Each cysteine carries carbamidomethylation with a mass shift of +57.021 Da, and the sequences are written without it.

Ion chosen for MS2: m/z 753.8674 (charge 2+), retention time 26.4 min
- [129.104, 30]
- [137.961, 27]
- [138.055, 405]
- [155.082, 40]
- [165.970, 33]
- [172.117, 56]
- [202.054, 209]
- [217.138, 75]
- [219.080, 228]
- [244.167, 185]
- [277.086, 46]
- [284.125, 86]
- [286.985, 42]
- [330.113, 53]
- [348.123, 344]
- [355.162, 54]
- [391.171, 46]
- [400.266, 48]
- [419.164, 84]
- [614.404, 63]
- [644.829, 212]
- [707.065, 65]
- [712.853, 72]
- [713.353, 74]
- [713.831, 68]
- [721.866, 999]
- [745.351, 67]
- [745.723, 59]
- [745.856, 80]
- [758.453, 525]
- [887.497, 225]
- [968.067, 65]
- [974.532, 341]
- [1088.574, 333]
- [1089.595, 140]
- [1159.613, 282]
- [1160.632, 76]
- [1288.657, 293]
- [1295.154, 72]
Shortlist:
- AM(+15.99)EANSEGSLTRPK | 99%
Molecular formula: C60H103N19O24S; Precursor error: +3.9 ppm; Bond coverage: 9 of 13; Protein's organism: Homo sapiens; Precursor neutral mass: 1505.720 Da; Order not shown by the fragments: A1-M2, G8-S9, L10-T11, P13-K14
What each peak is:
129.104 y1-H2O
155.082 b2-CH4SO
219.080 b2
244.167 y2
277.086 internal-M(+15.99)E
284.125 b3-CH4SO
330.113 b3-H2O
348.123 b3
355.162 b4-CH4SO
400.266 y3
419.164 b4
614.404 y5
644.829 y12(2+)
721.866 precursor-CH4SO(2+)
745.351 precursor-NH3(2+)
745.856 precursor-NH3(2+) M+1
758.453 y7
887.497 y8
974.532 y9
1088.574 y10
1159.613 y11
1288.657 y12

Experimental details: The biological source of the sample is Homo sapiens. MS/MS fragmentation: HCD.